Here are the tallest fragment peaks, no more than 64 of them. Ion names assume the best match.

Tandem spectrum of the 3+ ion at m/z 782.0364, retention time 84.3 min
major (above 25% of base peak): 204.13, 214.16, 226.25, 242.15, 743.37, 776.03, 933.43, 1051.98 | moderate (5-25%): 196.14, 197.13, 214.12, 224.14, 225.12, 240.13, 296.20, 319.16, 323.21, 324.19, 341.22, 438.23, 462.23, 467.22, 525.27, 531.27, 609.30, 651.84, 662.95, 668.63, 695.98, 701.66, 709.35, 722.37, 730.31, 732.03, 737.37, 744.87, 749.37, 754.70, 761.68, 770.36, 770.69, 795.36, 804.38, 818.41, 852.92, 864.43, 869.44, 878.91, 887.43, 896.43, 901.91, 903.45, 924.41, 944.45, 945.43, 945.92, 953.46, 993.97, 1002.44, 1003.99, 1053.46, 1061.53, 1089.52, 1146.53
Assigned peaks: y2 at 204.13, VN internal at 214.12, a2 at 214.16, b2-H2O at 224.14, b2-NH3 at 225.12, b2 at 242.15, y3 at 319.16, b3-H2O at 323.21, b3-NH3 at 324.19, b3 at 341.22, b4-NH3 at 438.23, y8++ at 467.22, b5-NH3 at 525.27, y9++ at 531.27, y11++ at 651.84, y17+++ at 668.63, y18+++ at 701.66, y12++ at 709.35, PQM[Oxidation]ELD internal at 730.31, y13++ at 744.87, prec-H3PO4+++ at 749.37, prec-H2O+++ at 776.03, y14++ at 818.41, y15-H3PO4++ at 852.92, y8-CH4SO at 869.44, y16-H3PO4++ at 896.43, y15++ at 901.91, y8 at 933.43, b9-H3PO4 at 944.45, y17-H3PO4++ at 953.46, y17++ at 1002.44, y18++ at 1051.98, y9 at 1061.53
Leading candidate: QLVNSS[Phospho]FADLQKPQM[Oxidation]ELDGK
Confidence: 0.99
Lower-ranked matches: none found
PTMs: phosphorylation on S6 and oxidation on M15 | Formula: C97H159N26O37PS | Calculated mass: 2343.0818 Da | Mass error: +2.4 ppm | Measured neutral mass: 2343.087 Da
Likely also present: AFVHWYVGEGM[Oxidation]EEGEFSEAR, 3+, precursor 782.68. Ions: y4 at 462.23, y5 at 609.30, y7 at 795.36, b6 at 804.38, b7 at 903.45, y8 at 924.41, b9 at 1089.52

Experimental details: Sample species: Arabidopsis thaliana. Phosphopeptides enriched by HAMMOC (hydroxy acid-modified metal oxide chromatography); label-free quantification by data-dependent acquisition on a Q Exactive. Experimental condition: strain: Col-0; genotype: wild type; material: root; treatment: abscisic acid (ABA); dose: 50 µM; time: 0 min; extract: phosphopeptide enrichment (HAMMOC). The digesting enzyme was trypsin. Fragment spectra were generated by HCD and measured on Q Exactive.